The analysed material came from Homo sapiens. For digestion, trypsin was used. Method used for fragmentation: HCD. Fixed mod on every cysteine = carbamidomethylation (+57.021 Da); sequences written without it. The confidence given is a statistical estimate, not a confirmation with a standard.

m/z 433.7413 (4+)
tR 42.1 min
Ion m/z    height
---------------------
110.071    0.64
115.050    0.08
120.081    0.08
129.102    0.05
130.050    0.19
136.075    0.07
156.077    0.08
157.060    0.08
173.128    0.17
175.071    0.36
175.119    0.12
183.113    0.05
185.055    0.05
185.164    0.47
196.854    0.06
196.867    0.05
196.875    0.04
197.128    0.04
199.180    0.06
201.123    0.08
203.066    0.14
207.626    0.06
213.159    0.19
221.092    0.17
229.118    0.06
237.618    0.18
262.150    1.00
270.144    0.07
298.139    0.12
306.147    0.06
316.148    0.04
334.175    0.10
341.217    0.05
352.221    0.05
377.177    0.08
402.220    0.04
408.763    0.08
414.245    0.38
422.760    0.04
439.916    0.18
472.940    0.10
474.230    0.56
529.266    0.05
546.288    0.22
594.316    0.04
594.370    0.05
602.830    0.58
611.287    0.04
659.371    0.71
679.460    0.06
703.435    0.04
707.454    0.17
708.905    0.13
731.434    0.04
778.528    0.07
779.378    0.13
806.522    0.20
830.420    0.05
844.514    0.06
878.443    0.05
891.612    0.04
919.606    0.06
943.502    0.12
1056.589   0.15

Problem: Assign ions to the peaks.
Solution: 110.07: immonium H, 173.13: int SL-CO, 175.07: a2, 175.12: y1, 183.11: int SL-H2O, 185.06: b2-H2O, 185.16: int LV-CO, 197.13: int VP, 201.12: int SL, 203.07: b2, 213.16: int LV, 237.62: y4²⁺, 262.15: y2, 298.14: b3-H2O, 306.15: y5²⁺, 316.15: b3, 377.18: y3, 402.22: y11³⁺, 439.92: y12³⁺, 472.94: y13³⁺, 474.23: y4, 546.29: y10²⁺, 594.32: y11-NH3²⁺, 602.83: y11²⁺, 611.29: y5, 659.37: y12²⁺, 708.91: y13²⁺, 779.38: y7, 878.44: y8

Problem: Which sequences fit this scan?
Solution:
#1 DSLVLLGRVPAHPDSR | secure, 99%

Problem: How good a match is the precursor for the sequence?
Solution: Referenced to the computed m/z of 433.7430, the error is -3.8 ppm.

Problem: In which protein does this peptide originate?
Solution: Probable cytosolic iron-sulfur protein assembly protein CIAO1 (CIAO1, O76071), residues 3 to 18.

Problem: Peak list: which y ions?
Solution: y1, y2, y3, y4, y5, y7, y8, y10, y11, y12 and y13.